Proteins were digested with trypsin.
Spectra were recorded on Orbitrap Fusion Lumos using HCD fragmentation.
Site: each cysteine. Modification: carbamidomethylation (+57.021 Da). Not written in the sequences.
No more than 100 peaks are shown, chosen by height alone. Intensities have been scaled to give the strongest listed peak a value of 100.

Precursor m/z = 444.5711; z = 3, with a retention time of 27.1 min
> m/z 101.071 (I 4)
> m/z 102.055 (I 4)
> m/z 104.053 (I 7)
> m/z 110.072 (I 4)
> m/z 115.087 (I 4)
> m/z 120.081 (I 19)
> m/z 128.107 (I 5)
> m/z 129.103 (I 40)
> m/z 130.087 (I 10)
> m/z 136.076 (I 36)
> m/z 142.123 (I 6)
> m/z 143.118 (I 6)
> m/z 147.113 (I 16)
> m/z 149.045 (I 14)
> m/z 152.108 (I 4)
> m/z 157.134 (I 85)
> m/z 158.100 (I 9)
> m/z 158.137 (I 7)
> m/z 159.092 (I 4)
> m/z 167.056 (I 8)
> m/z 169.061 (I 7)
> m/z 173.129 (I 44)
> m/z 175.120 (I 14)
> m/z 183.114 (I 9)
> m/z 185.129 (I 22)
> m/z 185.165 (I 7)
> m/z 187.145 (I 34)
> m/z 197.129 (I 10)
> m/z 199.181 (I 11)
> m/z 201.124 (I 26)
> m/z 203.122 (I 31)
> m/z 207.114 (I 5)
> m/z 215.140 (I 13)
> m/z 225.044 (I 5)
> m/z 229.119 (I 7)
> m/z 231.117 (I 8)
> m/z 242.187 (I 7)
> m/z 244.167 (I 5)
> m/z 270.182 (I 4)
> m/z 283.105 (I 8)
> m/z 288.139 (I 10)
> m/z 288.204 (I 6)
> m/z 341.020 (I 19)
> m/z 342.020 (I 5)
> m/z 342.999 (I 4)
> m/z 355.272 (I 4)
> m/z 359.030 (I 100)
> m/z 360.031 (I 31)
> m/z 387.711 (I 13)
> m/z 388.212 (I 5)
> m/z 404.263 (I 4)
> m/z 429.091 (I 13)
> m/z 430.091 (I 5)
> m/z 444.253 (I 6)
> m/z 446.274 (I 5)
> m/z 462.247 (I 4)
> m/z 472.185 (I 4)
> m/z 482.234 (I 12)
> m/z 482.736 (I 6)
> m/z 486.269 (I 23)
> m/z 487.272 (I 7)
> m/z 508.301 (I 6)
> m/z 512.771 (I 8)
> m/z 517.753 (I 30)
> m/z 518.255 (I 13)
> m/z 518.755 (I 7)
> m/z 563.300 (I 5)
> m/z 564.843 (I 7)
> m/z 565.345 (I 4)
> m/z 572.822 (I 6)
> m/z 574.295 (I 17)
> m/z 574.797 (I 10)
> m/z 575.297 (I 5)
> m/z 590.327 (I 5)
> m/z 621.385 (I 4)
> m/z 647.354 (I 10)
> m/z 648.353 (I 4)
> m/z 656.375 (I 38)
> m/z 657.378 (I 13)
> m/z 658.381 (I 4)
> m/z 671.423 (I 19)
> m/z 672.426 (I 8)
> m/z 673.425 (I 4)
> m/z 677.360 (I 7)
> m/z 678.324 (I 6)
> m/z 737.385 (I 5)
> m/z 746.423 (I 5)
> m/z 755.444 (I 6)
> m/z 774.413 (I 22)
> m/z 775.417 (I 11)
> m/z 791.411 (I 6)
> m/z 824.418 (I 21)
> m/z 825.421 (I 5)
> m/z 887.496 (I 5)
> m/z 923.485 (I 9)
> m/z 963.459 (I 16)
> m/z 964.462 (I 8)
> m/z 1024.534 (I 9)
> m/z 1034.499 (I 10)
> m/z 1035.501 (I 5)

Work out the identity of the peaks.
147.113 y1 +K | 563.300 y4 +RME | 678.324 y5 +D | 791.411 y6 +I | 963.459 y8 +GD | 482.234 y8^2 | 1034.499 y9 +A | 517.753 y9^2 | 574.295 y10^2 +I | 185.129 b2 +AI | 129.103 y1-H2O | 130.087 y1-NH3 | 157.134 a2 | 102.055 imm. E | 104.053 imm. M | 158.137 a2+i | 482.736 y8^2+i | 518.255 y9^2+i | 518.755 y9^2+2i | 574.797 y10^2+i | 575.297 y10^2+2i | 964.462 y8+i | 1035.501 y9+i

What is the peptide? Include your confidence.
AIIAGDIDRMEK [very strong, 99%]

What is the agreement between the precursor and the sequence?
m/z (calc) = 444.5711; error = 0.0 ppm.

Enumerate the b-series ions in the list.
b2.

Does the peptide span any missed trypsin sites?
After R9; 1 in total.